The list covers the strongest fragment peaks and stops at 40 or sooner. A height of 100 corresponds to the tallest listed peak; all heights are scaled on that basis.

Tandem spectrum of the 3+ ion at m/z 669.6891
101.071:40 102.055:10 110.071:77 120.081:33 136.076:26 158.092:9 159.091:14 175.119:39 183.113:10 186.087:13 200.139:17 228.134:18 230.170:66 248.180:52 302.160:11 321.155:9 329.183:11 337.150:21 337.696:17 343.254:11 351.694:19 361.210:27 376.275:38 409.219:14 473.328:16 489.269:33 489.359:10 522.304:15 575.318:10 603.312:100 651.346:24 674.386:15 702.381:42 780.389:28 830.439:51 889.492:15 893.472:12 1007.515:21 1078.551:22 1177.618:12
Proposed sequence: (+229.16)-MQNVQVANLEEIAYR
Estimated probability: 0.99
Monoisotopic mass: 2006.0458 Da; Bond coverage: 13 of 14; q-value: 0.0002; Neutral mass: 2006.045 Da; Stretches of unproven order: A13-Y14
Peak identities:
101.071 40 immonium Q
102.055 10 immonium E
110.071 77 ?
120.081 33 ?
136.076 26 immonium Y
158.092 9 y1-17
159.091 14 ?
175.119 39 y1
183.113 10 ?
186.087 13 internal AN
200.139 17 internal VQ-28
228.134 18 internal VQ
230.170 66 intact tag
248.180 52 ?
302.160 11 ?
321.155 9 y2-17
329.183 11 ?
337.150 21 ?
337.696 17 ?
343.254 11 ?
351.694 19 ?
361.210 27 b1
376.275 38 ?
409.219 14 y3
473.328 16 ?
489.269 33 b2
489.359 10 ?
522.304 15 y4
575.318 10 a3
603.312 100 b3
651.346 24 y5
674.386 15 a4
702.381 42 b4
780.389 28 y6
830.439 51 b5
889.492 15 ?
893.472 12 y7
1007.515 21 y8
1078.551 22 y9
1177.618 12 y10

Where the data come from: The protease here was trypsin. Instrument used: Q Exactive. Fragmentation used: HCD.